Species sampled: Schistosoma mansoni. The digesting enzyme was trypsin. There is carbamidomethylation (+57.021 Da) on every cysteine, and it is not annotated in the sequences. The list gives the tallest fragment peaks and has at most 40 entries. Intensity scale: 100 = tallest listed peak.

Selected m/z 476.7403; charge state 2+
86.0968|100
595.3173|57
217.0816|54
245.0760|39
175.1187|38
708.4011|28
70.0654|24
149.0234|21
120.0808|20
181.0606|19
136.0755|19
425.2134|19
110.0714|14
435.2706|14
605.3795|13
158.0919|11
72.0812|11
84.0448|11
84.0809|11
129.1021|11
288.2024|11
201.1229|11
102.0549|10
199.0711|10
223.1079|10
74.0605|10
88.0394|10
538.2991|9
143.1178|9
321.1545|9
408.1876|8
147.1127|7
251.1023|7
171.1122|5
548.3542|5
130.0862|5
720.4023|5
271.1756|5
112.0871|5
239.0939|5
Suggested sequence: DELGISYR
Probability: 0.99
Modified residues: none
Elemental formula: C41H65N11O15
Theoretical neutral mass: 951.4662 Da
Precursor mass error: -0.1 ppm
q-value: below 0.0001
Species: Schistosoma mansoni
Order taken from the database: D1-E2, S6-Y7
Peak labels:
- 84.0448: immonium E-18
- 86.0968: immonium L/I
- 88.0394: a1
- 102.0549: immonium E
- 112.0871: immonium R-17
- 136.0755: immonium Y
- 143.1178: internal-LG-28
- 158.0919: y1-17
- 171.1122: internal-LG
- 175.1187: y1
- 201.1229: internal-IS
- 217.0816: a2
- 223.1079: internal-SY-28
- 245.0760: b2
- 251.1023: internal-SY
- 321.1545: y2-17
- 408.1876: y3-17
- 425.2134: y3
- 538.2991: y4
- 595.3173: y5
- 708.4011: y6